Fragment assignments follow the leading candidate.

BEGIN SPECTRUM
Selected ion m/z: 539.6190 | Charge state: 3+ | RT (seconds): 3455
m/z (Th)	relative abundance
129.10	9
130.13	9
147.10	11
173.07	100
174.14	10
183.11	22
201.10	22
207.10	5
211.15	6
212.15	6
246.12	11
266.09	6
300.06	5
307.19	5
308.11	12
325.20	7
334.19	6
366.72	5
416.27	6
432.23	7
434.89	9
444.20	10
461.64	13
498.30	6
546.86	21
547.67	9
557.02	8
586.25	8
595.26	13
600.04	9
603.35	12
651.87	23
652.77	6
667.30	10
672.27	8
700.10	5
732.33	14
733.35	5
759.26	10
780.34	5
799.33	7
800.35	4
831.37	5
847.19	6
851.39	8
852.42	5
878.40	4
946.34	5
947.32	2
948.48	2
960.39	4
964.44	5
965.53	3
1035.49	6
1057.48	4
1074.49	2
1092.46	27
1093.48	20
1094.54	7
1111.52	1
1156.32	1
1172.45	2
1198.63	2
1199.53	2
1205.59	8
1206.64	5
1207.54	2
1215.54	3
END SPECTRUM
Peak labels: y1 +K = 147.10, y2 +V = 246.12, y4 +GE = 432.23, y5 +Y = 595.26, y6 +H = 732.33, y6(2+) = 366.72, y7 +V = 831.37, y7(2+) = 416.27, y9 +GF = 1035.49, y10 +G = 1092.46, y10(2+) = 546.86, y11 +L = 1205.59, y11(2+) = 603.35, y12(2+) +P = 651.87, b2 +SI = 201.10, y1-H2O = 129.10, y1-NH3 = 130.13, y10-H2O = 1074.49, b2-H2O = 183.11, a2 = 173.07, y6 M+1 = 733.35, y10 M+1 = 1093.48, y11 M+1 = 1206.64
Candidate: SINPLGGFVHYGEVK
Confidence: 0.99
Modified residues: none; Elemental formula: C75H113N19O21; Calculated mass: 1615.8358 Da; Measured neutral mass: 1615.835 Da; Stretches of unproven order: S1-I2, G7-F8, G12-E13

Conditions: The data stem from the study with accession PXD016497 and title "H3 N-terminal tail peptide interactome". Sample source (organism): Xenopus laevis. Proteolysis: trypsin. Spectra were acquired by HCD fragmentation; the instrument was Orbitrap Fusion. Fragment tolerance: 0.5 m/z.